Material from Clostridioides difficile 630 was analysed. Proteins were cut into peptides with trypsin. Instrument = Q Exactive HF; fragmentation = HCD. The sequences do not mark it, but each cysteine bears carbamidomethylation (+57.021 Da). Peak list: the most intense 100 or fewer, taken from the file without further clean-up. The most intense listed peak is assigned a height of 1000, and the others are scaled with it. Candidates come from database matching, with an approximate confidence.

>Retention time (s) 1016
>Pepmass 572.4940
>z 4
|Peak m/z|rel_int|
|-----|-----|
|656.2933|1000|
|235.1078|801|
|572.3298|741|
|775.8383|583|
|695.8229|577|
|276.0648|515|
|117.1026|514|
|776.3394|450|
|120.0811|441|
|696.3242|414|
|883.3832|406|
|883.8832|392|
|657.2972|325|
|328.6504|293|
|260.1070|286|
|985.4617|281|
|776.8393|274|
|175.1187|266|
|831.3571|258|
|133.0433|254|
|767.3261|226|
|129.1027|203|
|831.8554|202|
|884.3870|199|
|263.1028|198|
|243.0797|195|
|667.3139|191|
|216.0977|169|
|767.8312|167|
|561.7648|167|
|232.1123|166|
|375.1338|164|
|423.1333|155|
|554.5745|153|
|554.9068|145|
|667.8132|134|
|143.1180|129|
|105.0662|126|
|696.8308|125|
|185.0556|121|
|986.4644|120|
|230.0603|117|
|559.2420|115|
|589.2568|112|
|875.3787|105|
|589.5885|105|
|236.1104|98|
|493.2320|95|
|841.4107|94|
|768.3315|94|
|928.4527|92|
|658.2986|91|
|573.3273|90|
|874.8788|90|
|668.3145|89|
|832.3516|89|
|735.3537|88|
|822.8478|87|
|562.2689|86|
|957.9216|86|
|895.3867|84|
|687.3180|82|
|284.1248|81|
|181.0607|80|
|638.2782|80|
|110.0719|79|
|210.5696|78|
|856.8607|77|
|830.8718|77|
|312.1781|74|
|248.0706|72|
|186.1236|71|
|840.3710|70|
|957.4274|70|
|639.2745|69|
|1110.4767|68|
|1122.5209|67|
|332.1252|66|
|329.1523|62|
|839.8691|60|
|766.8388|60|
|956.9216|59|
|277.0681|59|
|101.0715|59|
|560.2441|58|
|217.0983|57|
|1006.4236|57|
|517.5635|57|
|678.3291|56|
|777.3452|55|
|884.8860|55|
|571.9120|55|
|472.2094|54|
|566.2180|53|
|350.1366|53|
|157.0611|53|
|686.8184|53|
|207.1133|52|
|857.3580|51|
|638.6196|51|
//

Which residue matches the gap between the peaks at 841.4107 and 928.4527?
Measured gap 87.0420 versus residue mass 87.0320: a match to serine (S).

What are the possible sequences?
VCDFSQCGPNHGSGKPSCHR
Confidence: 0.99

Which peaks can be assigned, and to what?
| m/z | ion |
|---|---|
| 175.1187 | y1+ |
| 312.1781 | y2+ |
| 472.2094 | y3+ |
| 559.2420 | y4+ |
| 656.2933 | y5+ |
| 328.6504 | y5++ |
| 841.4107 | y7+ |
| 928.4527 | y8+ |
| 985.4617 | y9+ |
| 493.2320 | y9++ |
| 1122.5209 | y10+ |
| 561.7648 | y10++ |
| 667.3139 | y12++ |
| 695.8229 | y13++ |
| 775.8383 | y14++ |
| 517.5635 | y14+++ |
| 839.8691 | y15++ |
| 883.3832 | y16++ |
| 589.2568 | y16+++ |
| 956.9216 | y17++ |
| 638.2782 | y17+++ |
| 260.1070 | b2+ |
| 375.1338 | b3+ |
| 686.8184 | y13-H2O++ |
| 687.3180 | y13-NH3++ |
| 766.8388 | y14-H2O++ |
| 767.3261 | y14-NH3++ |
| 830.8718 | y15-H2O++ |
| 831.3571 | y15-NH3++ |
| 874.8788 | y16-NH3++ |
| 232.1123 | a2+ |
| 186.1236 | internal-GK |
| 207.1133 | internal-FS-CO |
| 216.0977 | internal-SQ |
| 217.0983 | internal-FS-H2O |
| 230.0603 | internal-SC-H2O |
| 235.1078 | internal-FS |
| 248.0706 | internal-SC |
| 263.1028 | internal-DF |
| 276.0648 | internal-CD |
| 332.1252 | internal-DFS-H2O |
| 350.1366 | internal-DFS |
| 423.1333 | internal-CDF |
| 101.0715 | immonium Q |
| 110.0719 | immonium H |
| 120.0811 | immonium F |
| 133.0433 | immonium C(cam) |
| 236.1104 | internal-FS isotope |
| 277.0681 | internal-CD isotope |
| 329.1523 | y5++ isotope |
| 560.2441 | y4+ isotope |
| 562.2689 | y10++ isotope |
| 589.5885 | y16+++ isotope |
| 657.2972 | y5+ isotope |
| 658.2986 | y5+ 2nd isotope |
| 667.8132 | y12++ isotope |
| 668.3145 | y12++ 2nd isotope |
| 696.3242 | y13++ isotope |
| 696.8308 | y13++ 2nd isotope |
| 767.8312 | y14-NH3++ isotope |
| 768.3315 | y14-NH3++ 2nd isotope |
| 776.3394 | y14++ isotope |
| 776.8393 | y14++ 2nd isotope |
| 777.3452 | y14++ 3rd isotope |
| 831.8554 | y15-NH3++ isotope |
| 832.3516 | y15-NH3++ 2nd isotope |
| 840.3710 | y15++ isotope |
| 875.3787 | y16-NH3++ isotope |
| 883.8832 | y16++ isotope |
| 884.3870 | y16++ 2nd isotope |
| 884.8860 | y16++ 3rd isotope |
| 957.4274 | y17++ isotope |
| 957.9216 | y17++ 2nd isotope |
| 986.4644 | y9+ isotope |

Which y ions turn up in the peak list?
y1, y2, y3, y4, y5, y7, y8, y9, y10, y12, y13, y14, y15, y16 and y17.

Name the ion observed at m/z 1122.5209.
The peak at m/z 1122.5209 is y10+: the last 10 residues (HGSGKPSCHR), charge 1+.

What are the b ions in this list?
b2 and b3.